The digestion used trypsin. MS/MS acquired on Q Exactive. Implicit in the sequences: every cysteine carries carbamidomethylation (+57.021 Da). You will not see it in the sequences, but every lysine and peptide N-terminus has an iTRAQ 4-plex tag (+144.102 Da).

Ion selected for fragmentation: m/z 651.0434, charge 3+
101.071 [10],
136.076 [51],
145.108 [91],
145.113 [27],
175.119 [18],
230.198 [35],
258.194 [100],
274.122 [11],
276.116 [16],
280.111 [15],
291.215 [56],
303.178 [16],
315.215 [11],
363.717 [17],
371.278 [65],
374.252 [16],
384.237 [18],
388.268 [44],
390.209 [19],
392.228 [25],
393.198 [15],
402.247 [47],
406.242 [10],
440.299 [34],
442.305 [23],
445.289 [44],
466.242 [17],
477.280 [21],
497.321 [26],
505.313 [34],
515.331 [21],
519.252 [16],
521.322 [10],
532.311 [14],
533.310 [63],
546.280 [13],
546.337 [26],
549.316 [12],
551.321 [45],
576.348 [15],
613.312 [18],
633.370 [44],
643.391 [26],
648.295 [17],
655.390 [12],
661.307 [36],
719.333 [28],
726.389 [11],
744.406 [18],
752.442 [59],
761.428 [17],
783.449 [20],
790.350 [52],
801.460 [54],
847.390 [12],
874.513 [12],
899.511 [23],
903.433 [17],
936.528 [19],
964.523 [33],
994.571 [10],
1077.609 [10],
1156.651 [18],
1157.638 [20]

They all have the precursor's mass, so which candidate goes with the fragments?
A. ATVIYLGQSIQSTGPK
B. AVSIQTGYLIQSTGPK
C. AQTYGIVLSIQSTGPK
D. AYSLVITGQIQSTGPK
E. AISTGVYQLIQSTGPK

Chosen: B (AVSIQTGYLIQSTGPK). A count of matched b and y ions gives 8 for A, 14 for B, 8 for C, 9 for D and 9 for E.

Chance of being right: 99%
Ion assignments:
- y1, 291.215
- y2, 388.268
- y3, 445.289
- y4, 546.337
- y5, 633.370
- y6, 761.428
- y7, 874.513
- b2, 315.215
- b3, 402.247
- b4, 515.331
- b5, 643.391
- b7, 801.460
- b8, 964.523
- b9, 1077.609
- y6-NH3, 744.406
- b3-H2O, 384.237
- b4-H2O, 497.321
- b7-H2O, 783.449
- a3, 374.252
- a8, 936.528
- Q immonium, 101.071
- Y immonium, 136.076
- tag ion, 145.108